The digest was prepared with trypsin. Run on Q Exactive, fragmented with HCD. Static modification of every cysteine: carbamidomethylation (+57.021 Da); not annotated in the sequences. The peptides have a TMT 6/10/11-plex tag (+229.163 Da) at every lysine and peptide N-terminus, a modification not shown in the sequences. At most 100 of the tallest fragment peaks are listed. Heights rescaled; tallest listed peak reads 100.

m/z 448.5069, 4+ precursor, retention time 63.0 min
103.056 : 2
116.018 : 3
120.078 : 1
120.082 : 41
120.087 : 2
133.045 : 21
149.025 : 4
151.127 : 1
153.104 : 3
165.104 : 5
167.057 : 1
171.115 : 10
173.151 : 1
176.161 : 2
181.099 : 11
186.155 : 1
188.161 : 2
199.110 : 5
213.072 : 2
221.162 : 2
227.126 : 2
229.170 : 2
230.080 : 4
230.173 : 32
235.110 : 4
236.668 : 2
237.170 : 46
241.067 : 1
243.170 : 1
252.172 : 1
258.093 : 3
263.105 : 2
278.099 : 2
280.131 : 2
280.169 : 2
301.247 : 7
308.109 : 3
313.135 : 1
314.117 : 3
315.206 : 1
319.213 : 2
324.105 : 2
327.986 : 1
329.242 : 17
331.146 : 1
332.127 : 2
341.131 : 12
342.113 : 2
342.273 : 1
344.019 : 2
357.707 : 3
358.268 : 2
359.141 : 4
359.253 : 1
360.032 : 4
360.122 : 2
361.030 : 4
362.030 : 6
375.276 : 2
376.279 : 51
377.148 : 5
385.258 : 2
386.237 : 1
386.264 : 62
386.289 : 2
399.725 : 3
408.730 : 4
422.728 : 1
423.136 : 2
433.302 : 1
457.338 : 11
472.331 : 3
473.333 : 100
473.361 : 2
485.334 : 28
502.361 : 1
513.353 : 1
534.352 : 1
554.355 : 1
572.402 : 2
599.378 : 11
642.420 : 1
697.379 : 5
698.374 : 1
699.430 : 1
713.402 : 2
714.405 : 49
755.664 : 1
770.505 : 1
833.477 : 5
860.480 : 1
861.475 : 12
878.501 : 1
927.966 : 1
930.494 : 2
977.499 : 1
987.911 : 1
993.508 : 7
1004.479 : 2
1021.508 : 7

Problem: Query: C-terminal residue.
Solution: It is lysine (K).

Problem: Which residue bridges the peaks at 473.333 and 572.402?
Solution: The match is valine (V): gap 99.069, residue mass 99.068.

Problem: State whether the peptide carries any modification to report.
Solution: No modifications to list.

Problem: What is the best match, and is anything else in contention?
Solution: VGVNDFCPTVPK - very high

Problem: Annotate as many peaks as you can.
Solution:
| m/z | ion |
|---|---|
| 120.082 | imm. F |
| 133.045 | imm. C(cam) |
| 171.115 | internal PT-28 |
| 181.099 | internal PT-18 |
| 199.110 | internal PT |
| 230.080 | internal ND |
| 230.173 | intact tag |
| 235.110 | internal DF-28 |
| 237.170 | y2^2 |
| 258.093 | internal CP |
| 263.105 | internal DF |
| 301.247 | a1 |
| 308.109 | internal FC |
| 329.242 | b1 |
| 341.131 | internal CPT-18 |
| 358.268 | a2 |
| 359.141 | internal CPT |
| 359.253 | y1-17 |
| 376.279 | y1 |
| 377.148 | internal NDF |
| 386.264 | b2 |
| 423.136 | internal DFC |
| 457.338 | a3 |
| 473.333 | y2 |
| 485.334 | b3 |
| 572.402 | y3 |
| 599.378 | b4 |
| 697.379 | b5-17 |
| 714.405 | b5 |
| 770.505 | y5 |
| 833.477 | a6 |
| 861.475 | b6 |
| 993.508 | a7 |
| 1004.479 | b7-17 |
| 1021.508 | b7 |

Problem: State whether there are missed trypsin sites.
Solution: It has none.

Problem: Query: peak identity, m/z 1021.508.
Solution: The peak at m/z 1021.508 is b7: the first 7 residues (VGVNDFC), charge 1+.